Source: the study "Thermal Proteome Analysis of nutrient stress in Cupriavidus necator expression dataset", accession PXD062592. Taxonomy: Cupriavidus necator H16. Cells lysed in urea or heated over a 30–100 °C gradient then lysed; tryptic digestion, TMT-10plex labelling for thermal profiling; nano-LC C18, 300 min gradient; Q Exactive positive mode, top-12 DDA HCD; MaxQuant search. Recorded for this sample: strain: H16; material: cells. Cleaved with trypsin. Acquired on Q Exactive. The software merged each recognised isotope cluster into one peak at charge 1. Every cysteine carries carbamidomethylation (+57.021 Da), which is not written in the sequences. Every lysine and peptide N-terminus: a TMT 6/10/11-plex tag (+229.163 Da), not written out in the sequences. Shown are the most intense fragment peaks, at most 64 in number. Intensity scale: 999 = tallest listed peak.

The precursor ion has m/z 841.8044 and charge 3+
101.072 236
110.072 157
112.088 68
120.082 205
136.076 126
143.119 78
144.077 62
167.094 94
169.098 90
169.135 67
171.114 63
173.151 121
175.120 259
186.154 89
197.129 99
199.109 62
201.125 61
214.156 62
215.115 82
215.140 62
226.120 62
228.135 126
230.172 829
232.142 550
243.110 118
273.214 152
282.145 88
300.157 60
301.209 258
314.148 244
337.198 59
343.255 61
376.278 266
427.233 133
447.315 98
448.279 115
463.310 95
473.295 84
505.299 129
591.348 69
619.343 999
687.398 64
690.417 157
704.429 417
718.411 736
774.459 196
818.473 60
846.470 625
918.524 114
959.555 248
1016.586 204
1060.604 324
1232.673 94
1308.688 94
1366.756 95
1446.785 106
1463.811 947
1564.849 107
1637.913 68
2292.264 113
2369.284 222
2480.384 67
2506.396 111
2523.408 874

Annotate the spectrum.
b4 = 619.343; y11 = 1463.811; prec = 2523.408; cleaved tag = 230.172; b5 = 718.411; b6 = 846.470; y2 = 232.142; y4 = 704.429; b8 = 1060.604; y1 = 175.120; b1 = 301.209; b7 = 959.555; imm(Q) = 101.072; imm(F) = 120.082; a5 = 690.417; a1 = 273.214; b3 = 505.299; int(VQ) = 228.135; b2 = 448.279; y6 = 918.524; b17 = 2292.264; y12 = 1564.849; y11-NH3 = 1446.785; int(LT-H2O) = 197.129; y10 = 1366.756; int(TPT-H2O) = 282.145; int(DK) = 473.295; y2-NH3 = 215.115; a4 = 591.348; imm(R-NH3) = 112.088; y4-NH3 = 687.398; int(TP-CO) = 171.114; int(LT) = 215.140; int(TP) = 199.109; int(TPT) = 300.157; a6 = 818.473

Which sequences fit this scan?
  AFGNVQLTPTTFVVDKDGR (0.99)